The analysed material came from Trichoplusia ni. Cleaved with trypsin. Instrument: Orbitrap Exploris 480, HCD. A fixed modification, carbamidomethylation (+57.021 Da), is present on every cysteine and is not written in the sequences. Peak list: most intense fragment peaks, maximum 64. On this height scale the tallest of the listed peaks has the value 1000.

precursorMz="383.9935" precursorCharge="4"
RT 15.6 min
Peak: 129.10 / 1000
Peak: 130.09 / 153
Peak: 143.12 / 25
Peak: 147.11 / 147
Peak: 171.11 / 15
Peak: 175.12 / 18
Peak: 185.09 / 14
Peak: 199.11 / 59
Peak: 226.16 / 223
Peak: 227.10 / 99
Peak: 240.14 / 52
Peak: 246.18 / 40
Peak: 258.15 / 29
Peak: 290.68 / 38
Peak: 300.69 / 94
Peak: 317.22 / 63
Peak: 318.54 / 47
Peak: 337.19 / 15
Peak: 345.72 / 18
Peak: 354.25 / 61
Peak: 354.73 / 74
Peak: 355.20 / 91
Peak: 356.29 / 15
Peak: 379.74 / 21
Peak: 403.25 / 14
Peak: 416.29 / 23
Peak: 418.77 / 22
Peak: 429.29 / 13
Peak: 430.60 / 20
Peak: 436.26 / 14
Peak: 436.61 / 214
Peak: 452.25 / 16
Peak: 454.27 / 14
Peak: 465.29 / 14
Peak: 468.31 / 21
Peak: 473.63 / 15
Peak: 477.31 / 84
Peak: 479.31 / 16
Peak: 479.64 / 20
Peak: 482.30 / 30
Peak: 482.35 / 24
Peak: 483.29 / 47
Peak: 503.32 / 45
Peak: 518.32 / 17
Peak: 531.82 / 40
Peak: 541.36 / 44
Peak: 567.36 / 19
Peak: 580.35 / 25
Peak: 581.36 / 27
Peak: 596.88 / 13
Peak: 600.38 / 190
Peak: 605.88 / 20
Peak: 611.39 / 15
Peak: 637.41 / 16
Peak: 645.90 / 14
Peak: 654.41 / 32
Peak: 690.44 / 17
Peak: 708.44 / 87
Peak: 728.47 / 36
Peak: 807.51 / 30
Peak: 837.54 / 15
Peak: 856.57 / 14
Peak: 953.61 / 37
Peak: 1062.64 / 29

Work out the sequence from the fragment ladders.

The precursor has m/z 383.9935 and charge 4+, which gives a neutral mass of 1531.945 Da.

y series from the C-terminal end, starting value H2O + H+ (19.018):
y1 147.11: +128.09 = K
y2 246.18: +99.07 = V
y3 317.22: +71.04 = A
y4 416.29: +99.07 = V
y5 503.32: +87.03 = S
y6 600.38: +97.06 = P
y7 728.47: +128.09 = K
y8 856.57: +128.10 = K
y9 953.61: +97.04 = P
Interval from the last y ion to the full peptide (MH+): 579.34 = a gap (residues unknown)

The b series is read from the N-terminus and starts from a proton (1.007):
b2 226.16: +225.15 = a gap that fits K + P (order open)
b4 452.25: +226.09 = a gap that fits E + P (order open)
b5 580.35: +128.10 = K

These steps get as far as [225.15][226.09]KPKKPSVAVK, leaving the gaps open.

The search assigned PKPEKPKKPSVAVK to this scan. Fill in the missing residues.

PK weighs 225.148, for the gap of 225.15.
PE weighs 226.095, for the gap of 226.09.
Peptide mass: 1531.945 Da (calculated).

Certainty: high, 99%
What each peak is: y1-H2O = 129.10, b2 = 226.16, y12+++ = 436.61, y6 = 600.38, y1-NH3 = 130.09, y1 = 147.11, internal PE = 227.10, y6++ = 300.69, internal KPE = 355.20, internal PEKPKK = 708.44, y9++ = 477.31, y3 = 317.22, internal KPK = 354.25, internal PE-CO = 199.11, internal EK-H2O = 240.14, internal KPEK = 483.29, y9+++ = 318.54, y5 = 503.32, y10++ = 541.36, y2 = 246.18, b5++ = 290.68, y9 = 953.61, y7 = 728.47, y12++ = 654.41, internal EK = 258.15, b5 = 580.35, internal VA-CO = 143.12, internal KPKK = 482.35, y4 = 416.29, y9-H2O++ = 468.31, p-NH3++++ = 379.74, y13+++ isotope = 479.64, y11++ = 605.88, internal PKKPSV = 637.41, b4 = 452.25, y13+++ = 479.31, internal VA = 171.11, internal KPE-H2O = 337.19, internal PS = 185.09, y8 = 856.57, b7++ = 403.25, internal PSVAV = 454.27, y11-H2O++ = 596.88